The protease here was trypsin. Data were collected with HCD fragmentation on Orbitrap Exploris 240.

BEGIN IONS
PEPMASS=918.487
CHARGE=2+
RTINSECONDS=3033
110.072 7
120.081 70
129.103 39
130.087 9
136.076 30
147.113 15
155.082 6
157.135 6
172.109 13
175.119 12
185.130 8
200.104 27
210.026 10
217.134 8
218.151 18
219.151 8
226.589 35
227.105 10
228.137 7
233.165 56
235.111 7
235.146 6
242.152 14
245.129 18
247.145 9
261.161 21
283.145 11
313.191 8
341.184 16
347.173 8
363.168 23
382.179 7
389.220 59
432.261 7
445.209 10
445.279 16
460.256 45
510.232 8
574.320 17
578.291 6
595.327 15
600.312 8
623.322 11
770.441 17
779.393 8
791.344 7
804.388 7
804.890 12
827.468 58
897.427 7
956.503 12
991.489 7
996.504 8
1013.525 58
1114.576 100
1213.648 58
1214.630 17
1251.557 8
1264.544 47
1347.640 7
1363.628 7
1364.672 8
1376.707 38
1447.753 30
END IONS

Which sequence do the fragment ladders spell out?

Since the precursor at m/z 918.487 has charge 2+, its neutral mass is 1834.959 Da.

y-ion series, C-terminus onward, starting at 19.018 (water plus a proton):
y1 147.113: +128.095 = K
y2 218.151: +71.038 = A
y4 445.279: +227.128 = a gap, perhaps A + R, or L/I + N, or Q + V
y5 574.320: +129.041 = E
y7 770.441: +196.121 = a gap, perhaps P + V
y8 827.468: +57.027 = G
y9 956.503: +129.035 = E
y10 1013.525: +57.022 = G
y11 1114.576: +101.051 = T
y12 1213.648: +99.072 = V
y13 1376.707: +163.059 = Y
y14 1447.753: +71.046 = A
Delta (MH+ - last y): 388.21 = an unassigned stretch

Beginning at a proton (1.007), read the b ions from the N-terminus:
b2 261.161: +260.154 = a gap, perhaps F + L/I
b3 389.220: +128.059 = Q
b4 460.256: +71.036 = A
b5 623.322: +163.066 = Y

Partial sequence: [260.154 Da]QAYVTGEG[196.121 Da]E[227.128 Da]AK.

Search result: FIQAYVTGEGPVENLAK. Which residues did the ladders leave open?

The gap of 260.154 is FI, calculated 260.152.
The gap of 196.121 is PV, calculated 196.121.
The gap of 227.128 is NL, calculated 227.127.
The peptide's calculated mass is 1834.947 Da.

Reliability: firm
Assigned peaks: {"1114.576": "y11", "120.081": "imm. F", "389.220": "b3", "827.468": "y8", "1213.648": "y12", "1013.525": "y10", "233.165": "a2", "460.256": "b4", "129.103": "y1-H2O", "1376.707": "y13", "1447.753": "y14", "136.076": "imm. Y", "200.104": "internal QA", "363.168": "internal QAY", "261.161": "b2", "218.151": "y2", "574.320": "y5", "770.441": "y7", "445.279": "y4", "147.113": "y1", "595.327": "a5", "242.152": "internal IQ", "172.109": "internal QA-CO", "956.503": "y9", "623.322": "b5", "130.087": "y1-NH3", "185.130": "internal LA", "996.504": "y10-NH3", "313.191": "internal IQA", "779.393": "y15-H2O 2+", "432.261": "a4", "991.489": "b9-H2O", "228.137": "internal NL", "155.082": "internal GP", "157.135": "internal LA-CO"}